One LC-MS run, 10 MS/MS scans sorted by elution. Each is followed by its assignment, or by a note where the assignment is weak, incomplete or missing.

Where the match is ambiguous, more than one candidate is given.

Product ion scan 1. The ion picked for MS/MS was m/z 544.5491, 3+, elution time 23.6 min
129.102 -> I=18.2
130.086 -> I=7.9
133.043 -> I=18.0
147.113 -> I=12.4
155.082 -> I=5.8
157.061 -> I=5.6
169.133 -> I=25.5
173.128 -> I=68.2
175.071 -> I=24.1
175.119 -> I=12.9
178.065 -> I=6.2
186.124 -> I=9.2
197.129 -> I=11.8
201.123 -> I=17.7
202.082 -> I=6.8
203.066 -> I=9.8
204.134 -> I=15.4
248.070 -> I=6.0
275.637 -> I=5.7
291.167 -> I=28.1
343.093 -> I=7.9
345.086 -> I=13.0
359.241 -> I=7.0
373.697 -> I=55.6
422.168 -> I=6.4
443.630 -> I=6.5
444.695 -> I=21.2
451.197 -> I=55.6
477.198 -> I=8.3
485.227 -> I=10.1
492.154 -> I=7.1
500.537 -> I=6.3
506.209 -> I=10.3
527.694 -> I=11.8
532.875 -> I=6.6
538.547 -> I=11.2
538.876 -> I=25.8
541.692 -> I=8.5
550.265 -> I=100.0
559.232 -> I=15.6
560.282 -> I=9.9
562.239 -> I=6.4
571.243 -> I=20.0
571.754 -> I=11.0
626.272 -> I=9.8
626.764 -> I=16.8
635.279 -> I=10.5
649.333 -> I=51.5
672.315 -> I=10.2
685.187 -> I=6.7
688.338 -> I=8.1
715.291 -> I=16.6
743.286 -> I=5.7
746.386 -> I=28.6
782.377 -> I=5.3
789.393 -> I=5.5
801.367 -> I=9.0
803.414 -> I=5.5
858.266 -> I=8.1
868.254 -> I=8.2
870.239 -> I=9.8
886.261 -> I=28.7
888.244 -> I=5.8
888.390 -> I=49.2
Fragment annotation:
y1 +K	147.113
y2 +G	204.134
y3 +S	291.167
y4 +C[+57.0215]	451.197
y5 +V	550.265
y5++	275.637
y6 +V	649.333
y7 +P	746.386
y7++	373.697
y8 +G	803.414
y13++	635.279
y14++ +C[+57.0215]	715.291
y14+++	477.198
y15+++ +S	506.209
b2 +DS	203.066
b6	685.187
b9 +SGG	886.261
y1-H2O	129.102
y1-NH3	130.086
y2-H2O	186.124
y12-H2O++	562.239
y13-H2O++	626.272
y13-NH3++	626.764
b3-H2O	345.086
b9-H2O	868.254
a2	175.071
a9	858.266
prec-H2O+++	538.547
prec-NH3+++	538.876
int GP	155.082
int PV-CO	169.133
int PV	197.129
int SGG	202.082
int SC[+57.0215]	248.070
imm. C(cam)	133.043
Best match: DSC[+57.0215]QGDSGGPVVC[+57.0215]SGK + a sodium ion in place of a proton (+21.982 Da) (site open)
Assignment confidence: highly likely
Protein match: Serine protease 1 (PRSS1, P00760)

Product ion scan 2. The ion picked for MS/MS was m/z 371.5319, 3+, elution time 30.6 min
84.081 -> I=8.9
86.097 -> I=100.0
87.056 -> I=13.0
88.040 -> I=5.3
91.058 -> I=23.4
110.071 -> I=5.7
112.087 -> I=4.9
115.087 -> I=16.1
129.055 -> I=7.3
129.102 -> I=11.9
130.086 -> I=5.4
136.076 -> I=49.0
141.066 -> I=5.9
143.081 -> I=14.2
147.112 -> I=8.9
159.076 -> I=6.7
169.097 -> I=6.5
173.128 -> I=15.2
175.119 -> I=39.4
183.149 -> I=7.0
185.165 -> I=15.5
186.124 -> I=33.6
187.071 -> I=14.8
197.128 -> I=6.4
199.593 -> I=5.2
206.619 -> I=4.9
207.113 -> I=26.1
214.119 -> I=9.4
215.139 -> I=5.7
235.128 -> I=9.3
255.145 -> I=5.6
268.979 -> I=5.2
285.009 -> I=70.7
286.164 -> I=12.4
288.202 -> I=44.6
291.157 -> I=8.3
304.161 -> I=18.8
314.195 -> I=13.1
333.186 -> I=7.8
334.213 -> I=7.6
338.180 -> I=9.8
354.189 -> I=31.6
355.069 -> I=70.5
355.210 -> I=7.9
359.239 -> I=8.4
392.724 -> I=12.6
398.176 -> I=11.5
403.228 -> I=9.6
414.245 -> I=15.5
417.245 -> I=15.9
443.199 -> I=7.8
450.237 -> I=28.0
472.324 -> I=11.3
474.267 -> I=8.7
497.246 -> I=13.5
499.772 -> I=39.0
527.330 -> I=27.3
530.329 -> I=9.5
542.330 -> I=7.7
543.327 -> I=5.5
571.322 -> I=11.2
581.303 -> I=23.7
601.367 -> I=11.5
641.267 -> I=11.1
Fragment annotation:
y1 +R	175.119
y2 +L	288.202
y3 +D	403.228
y4 +A	474.267
y5 +P	571.322
y5++	286.164
y9++	499.772
b4	443.199
a1	87.056
imm. L/I	86.097
imm. D	88.040
imm. R-NH3	112.087
Best match: [+57.0215]-GGDRVPADLR
Assignment confidence: more likely than not
Not ruled out: GGD[+57.0215]RVPADLR - less likely
Localization is not certain.

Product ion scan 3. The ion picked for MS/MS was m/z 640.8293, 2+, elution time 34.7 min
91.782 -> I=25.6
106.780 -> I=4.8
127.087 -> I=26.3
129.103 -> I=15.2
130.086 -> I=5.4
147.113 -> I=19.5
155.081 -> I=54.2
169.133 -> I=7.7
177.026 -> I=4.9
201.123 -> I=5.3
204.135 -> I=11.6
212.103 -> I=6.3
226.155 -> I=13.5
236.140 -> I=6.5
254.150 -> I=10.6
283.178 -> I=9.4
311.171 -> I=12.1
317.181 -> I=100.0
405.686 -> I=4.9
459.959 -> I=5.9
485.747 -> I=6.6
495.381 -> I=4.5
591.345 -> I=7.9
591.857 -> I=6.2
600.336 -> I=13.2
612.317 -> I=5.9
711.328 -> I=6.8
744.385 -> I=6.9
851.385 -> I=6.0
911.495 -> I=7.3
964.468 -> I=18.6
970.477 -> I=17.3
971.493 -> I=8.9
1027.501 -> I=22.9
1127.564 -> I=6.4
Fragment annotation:
y1 +K	147.113
y2 +G	204.135
y3 +P[+15.9949]	317.181
y6 +P[+15.9949]GI	600.336
y8 +GS	744.385
y10 +PE	970.477
y10++	485.747
y11 +G	1027.501
y13++ +PV	612.317
b2 +GP	155.081
b3 +V	254.150
b4 +G	311.171
b10	851.385
b11 +I	964.468
y1-H2O	129.103
y1-NH3	130.086
b3-H2O	236.140
a2	127.087
a3	226.155
a4	283.178
Best match: GPVGPEGSP[+15.9949]GIP[+15.9949]GK
Assignment confidence: more likely than not

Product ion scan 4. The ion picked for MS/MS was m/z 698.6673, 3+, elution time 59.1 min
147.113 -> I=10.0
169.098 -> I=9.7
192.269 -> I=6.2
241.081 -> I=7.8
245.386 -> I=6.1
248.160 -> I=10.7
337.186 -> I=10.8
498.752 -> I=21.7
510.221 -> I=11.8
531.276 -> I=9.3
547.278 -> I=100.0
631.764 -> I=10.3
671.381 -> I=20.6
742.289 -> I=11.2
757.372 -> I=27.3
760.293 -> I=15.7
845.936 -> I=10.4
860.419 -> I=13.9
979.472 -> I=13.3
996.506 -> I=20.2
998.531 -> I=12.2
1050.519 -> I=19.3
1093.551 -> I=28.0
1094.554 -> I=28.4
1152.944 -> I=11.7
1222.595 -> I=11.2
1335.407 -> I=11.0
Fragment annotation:
y1 +K	147.113
y2 +T	248.160
y5 +GPE	531.276
y7 +PE	757.372
y10 +PAA	996.506
y10++	498.752
y11 +P	1093.551
y11++	547.278
b7	760.293
y10-NH3	979.472
b2-H2O	241.081
b7-H2O	742.289
int AP	169.098
int APPA	337.186
int PEGPE	510.221
y11 M+1	1094.554
Best match: EEETEAAIGAPPAAPEGPETK
Assignment confidence: highly likely
Monoisotopic mass: 2092.9801 Da
Error: +0.0 ppm
Share of listed intensity explained: 72%
Bond coverage: 7 of 20
Protein match: Transcription intermediary factor 1-beta (Trim28, Q62318)
Residues whose order the peaks leave open: E1-A7, I8-A10, P12-A14, P15-E16, G17-E19

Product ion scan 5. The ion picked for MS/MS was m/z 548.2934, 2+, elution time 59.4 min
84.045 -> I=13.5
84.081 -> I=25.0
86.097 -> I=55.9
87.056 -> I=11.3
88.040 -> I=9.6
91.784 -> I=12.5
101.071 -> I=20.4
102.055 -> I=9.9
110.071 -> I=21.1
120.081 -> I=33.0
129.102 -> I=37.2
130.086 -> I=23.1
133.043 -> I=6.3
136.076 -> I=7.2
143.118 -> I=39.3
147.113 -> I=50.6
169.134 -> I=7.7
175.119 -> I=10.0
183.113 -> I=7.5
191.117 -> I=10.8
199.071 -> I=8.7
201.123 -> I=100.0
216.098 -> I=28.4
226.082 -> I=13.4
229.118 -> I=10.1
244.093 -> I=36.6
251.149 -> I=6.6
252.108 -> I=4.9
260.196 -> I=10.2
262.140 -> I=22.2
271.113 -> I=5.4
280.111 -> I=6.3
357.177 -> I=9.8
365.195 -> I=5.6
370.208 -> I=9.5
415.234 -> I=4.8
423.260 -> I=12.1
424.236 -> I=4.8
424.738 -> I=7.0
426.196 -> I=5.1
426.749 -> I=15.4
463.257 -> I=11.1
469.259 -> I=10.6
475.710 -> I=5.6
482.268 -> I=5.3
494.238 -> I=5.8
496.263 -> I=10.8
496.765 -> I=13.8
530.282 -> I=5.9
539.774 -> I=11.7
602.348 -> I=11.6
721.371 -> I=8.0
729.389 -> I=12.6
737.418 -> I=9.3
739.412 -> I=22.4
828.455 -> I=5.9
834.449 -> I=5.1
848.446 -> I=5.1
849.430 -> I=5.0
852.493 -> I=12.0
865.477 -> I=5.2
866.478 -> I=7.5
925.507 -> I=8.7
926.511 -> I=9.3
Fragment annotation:
y1 +K	147.113
y2 +D	262.140
y5 +NLL	602.348
y6 +H	739.412
y6++	370.208
y7 +L	852.493
y7++	426.749
b2 +NE	244.093
b3 +L	357.177
b4 +H	494.238
b6 +NL	721.371
b7 +L	834.449
y1-H2O	129.102
y1-NH3	130.086
y8-H2O++	482.268
b2-H2O	226.082
a1	87.056
a2	216.098
prec-NH3++	539.774
int LD-CO	201.123
int LD	229.118
int LH	251.149
int HN	252.108
int LHN	365.195
imm. E-H2O	84.045
imm. K-NH3	84.081
imm. L/I	86.097
imm. D	88.040
imm. E	102.055
imm. H	110.071
Best match: NELHNLLDK
Assignment confidence: almost certain
Monoisotopic mass: 1094.5720 Da
Error: +0.2 ppm
Share of listed intensity explained: 64%
Bond coverage: 6 of 8
Residues whose order the peaks leave open: N1-E2, N5-L6

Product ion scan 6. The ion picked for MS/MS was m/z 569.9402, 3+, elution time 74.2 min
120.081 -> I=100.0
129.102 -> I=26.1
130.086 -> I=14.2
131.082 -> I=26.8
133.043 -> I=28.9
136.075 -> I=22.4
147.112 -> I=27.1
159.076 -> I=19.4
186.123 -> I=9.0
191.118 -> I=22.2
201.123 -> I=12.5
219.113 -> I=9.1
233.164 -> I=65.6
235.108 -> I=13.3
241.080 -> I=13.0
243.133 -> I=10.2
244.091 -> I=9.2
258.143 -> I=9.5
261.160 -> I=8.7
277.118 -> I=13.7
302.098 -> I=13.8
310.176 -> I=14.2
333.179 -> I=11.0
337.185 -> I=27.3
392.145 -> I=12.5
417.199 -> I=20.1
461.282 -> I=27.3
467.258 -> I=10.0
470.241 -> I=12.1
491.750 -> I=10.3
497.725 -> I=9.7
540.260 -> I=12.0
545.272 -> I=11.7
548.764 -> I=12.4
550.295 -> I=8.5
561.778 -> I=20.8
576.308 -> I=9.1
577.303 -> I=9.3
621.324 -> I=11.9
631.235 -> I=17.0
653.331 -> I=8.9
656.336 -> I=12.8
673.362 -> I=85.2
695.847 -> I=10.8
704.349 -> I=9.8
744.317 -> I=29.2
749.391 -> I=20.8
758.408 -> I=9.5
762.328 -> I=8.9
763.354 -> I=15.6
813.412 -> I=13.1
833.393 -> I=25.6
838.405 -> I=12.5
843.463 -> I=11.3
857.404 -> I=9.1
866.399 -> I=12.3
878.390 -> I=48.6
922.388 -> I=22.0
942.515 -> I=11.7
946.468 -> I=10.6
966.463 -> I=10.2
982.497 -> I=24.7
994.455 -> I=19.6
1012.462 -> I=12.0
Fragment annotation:
y1 +K	147.112
y4 +GTR	461.282
y5 +D	576.308
y6 +P	673.362
y6++	337.185
y7 +C[+57.0215]	833.393
y7++	417.199
y8 +L	946.468
b6	762.328
y1-H2O	129.102
y1-NH3	130.086
y6-NH3	656.336
b2-NH3	241.080
b5-H2O	631.235
b6-H2O	744.317
b7-H2O	857.404
int EDF	392.145
imm. F	120.081
imm. C(cam)	133.043
Best match: QEDFELLC[+57.0215]PDGTRK
Assignment confidence: highly likely
Monoisotopic mass: 1706.7934 Da
Error: +3.1 ppm
Share of listed intensity explained: 42%
Bond coverage: 6 of 13
Residues whose order the peaks leave open: Q1-L6, G11-R13

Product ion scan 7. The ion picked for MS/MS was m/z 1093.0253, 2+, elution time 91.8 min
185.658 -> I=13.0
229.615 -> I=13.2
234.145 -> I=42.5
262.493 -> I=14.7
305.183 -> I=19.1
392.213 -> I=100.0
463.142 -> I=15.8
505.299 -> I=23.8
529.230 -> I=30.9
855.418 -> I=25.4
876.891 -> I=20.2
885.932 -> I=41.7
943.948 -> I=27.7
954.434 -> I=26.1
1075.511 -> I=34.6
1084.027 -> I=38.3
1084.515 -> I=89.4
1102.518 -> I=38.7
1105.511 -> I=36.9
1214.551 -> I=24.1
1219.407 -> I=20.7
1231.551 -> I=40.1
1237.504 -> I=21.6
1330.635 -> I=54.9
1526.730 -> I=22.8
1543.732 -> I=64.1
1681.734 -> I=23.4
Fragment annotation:
y2 +SK	234.145
y3 +A	305.183
y4 +S	392.213
y5 +I	505.299
y10	1102.518
y11 +E	1231.551
y12 +V	1330.635
y14 +NV	1543.732
y16++ +NI	885.932
b5	529.230
b8 +INV	855.418
y14-NH3	1526.730
prec-H2O++	1084.027
prec-NH3++	1084.515
Best match: LGEDNINVVEGNEQFISASK, carrying a sodium ion in place of a proton (+21.982 Da) at an undetermined site
Assignment confidence: highly likely
Protein match: Serine protease 1 (PRSS1, P00760)

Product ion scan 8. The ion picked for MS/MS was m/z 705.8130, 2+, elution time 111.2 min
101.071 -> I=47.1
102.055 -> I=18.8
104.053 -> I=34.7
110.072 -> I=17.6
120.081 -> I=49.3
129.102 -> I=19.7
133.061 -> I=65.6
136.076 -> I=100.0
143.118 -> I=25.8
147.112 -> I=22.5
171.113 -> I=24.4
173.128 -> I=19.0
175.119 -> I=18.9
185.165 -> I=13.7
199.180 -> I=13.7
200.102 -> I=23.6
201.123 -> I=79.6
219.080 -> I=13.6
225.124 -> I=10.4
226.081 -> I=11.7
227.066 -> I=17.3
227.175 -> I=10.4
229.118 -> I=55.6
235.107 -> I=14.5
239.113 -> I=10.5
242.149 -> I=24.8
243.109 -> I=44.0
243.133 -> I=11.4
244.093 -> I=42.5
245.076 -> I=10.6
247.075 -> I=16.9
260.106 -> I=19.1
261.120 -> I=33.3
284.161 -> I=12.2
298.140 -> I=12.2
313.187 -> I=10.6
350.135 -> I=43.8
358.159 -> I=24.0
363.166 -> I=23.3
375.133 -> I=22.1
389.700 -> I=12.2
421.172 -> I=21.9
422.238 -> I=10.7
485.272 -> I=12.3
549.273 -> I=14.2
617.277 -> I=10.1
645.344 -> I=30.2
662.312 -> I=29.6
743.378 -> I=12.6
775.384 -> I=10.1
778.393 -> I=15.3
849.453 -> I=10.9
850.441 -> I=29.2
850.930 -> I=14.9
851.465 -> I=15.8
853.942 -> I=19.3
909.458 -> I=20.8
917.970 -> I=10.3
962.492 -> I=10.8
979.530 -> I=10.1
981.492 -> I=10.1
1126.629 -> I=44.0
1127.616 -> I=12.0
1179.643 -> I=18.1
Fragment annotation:
y1 +N	133.061
y2 +Q	261.120
b3 +ADY	350.135
b4 +A	421.172
b6 +QL	662.312
y2-H2O	243.109
y2-NH3	244.093
y3-NH3	375.133
int AQL	313.187
int LED	358.159
int YAQ	363.166
imm. Q	101.071
imm. E	102.055
imm. M	104.053
imm. Y	136.076
Best match: ADYAQLLEDMQN
Assignment confidence: almost certain
Monoisotopic mass: 1409.6133 Da
Error: -1.3 ppm
Share of listed intensity explained: 38%
Bond coverage: 5 of 11
Protein match: V-type proton ATPase catalytic subunit A (Atp6v1a, P50516)
Residues whose order the peaks leave open: A1-Y3, Q5-L6, L7-M10

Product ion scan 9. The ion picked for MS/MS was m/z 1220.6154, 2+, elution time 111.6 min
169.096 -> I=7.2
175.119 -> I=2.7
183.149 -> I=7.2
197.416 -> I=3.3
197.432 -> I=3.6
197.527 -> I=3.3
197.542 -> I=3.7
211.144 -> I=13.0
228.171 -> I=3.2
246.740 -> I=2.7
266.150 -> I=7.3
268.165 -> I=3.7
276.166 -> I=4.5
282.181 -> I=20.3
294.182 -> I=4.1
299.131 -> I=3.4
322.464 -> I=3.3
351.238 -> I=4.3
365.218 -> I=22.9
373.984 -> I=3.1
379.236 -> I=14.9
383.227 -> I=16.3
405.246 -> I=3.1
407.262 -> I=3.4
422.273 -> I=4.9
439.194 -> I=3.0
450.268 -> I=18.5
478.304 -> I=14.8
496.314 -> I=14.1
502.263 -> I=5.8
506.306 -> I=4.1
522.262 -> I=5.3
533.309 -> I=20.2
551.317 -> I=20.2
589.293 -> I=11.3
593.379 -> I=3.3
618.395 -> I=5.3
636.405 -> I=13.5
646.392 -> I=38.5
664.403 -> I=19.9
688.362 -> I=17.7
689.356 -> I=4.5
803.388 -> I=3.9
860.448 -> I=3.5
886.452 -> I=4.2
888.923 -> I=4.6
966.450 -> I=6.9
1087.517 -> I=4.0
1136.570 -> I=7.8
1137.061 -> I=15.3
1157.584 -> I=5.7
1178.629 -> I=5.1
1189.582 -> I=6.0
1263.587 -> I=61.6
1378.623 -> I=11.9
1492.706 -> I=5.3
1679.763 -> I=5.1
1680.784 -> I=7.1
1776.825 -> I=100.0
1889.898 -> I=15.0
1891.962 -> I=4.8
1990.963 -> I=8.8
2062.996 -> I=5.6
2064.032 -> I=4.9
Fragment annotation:
y1 +R	175.119
y2 +T	276.166
y4 +PE	502.263
y5 +S	589.293
y6 +V	688.362
y7 +D	803.388
y8 +Y	966.450
y11 +PAE	1263.587
y12 +D	1378.623
y15 +STL	1679.763
y16 +P	1776.825
y16++	888.923
y17 +L	1889.898
y18 +T	1990.963
y21++ +PLA	1136.570
b2 +PA	169.096
b3 +P	266.150
b4 +L	379.236
b5 +A	450.268
b6 +T	551.317
b7 +L	664.403
b6-H2O	533.309
b7-H2O	646.392
a4	351.238
a5	422.273
a7	636.405
int PL-CO	183.149
int PL	211.144
int APL	282.181
int PLAT	383.227
int PLATL	496.314
Best match: PAPLATLPSTLDPAEYDVSPETR
Assignment confidence: almost certain
Monoisotopic mass: 2439.2169 Da
Error: -0.3 ppm
Share of listed intensity explained: 74%
Bond coverage: 16 of 22
Protein match: NADH dehydrogenase [ubiquinone] 1 beta subcomplex subunit 4 (Ndufb4, Q9CQC7)
Residues whose order the peaks leave open: P1-A2, S9-L11, P13-E15, P20-E21

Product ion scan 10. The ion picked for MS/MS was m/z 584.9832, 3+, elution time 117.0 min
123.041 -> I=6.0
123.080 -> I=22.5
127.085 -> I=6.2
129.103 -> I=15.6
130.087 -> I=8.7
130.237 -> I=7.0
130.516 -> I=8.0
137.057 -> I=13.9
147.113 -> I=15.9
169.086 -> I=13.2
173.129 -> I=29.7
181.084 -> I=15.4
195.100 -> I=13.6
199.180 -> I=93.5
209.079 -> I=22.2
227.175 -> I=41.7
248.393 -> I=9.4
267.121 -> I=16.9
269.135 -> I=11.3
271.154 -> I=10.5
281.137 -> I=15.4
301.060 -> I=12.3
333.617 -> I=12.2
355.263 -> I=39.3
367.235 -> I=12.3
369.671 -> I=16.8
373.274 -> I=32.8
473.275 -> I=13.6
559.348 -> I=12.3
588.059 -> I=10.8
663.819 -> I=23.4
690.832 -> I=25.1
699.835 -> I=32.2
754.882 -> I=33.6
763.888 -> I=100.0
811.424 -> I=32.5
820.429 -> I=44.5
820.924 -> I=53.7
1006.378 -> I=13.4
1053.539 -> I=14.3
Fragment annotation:
y1 +K	147.113
y3 +IL	373.274
y7	811.424
y9 +IE	1053.539
y12++ +SAD	663.819
y14++ +SI	763.888
y15++ +L	820.429
b2 +IL	227.175
y1-H2O	129.103
y1-NH3	130.087
y14-H2O++	754.882
a2	199.180
y15++ M+1	820.924
Best match: ILSISADIETIGEILK, carrying a calcium ion in place of two protons (+37.947 Da) at an undetermined site
Assignment confidence: about even

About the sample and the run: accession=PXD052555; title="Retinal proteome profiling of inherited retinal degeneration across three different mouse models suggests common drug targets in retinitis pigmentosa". organism=Mus musculus. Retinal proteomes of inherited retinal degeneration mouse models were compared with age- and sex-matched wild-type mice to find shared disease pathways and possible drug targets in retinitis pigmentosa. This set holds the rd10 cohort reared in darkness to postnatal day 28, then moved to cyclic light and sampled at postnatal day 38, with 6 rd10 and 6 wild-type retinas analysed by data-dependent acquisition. Peptides were generated by digestion with trypsin. Instrument: Q Exactive, HCD.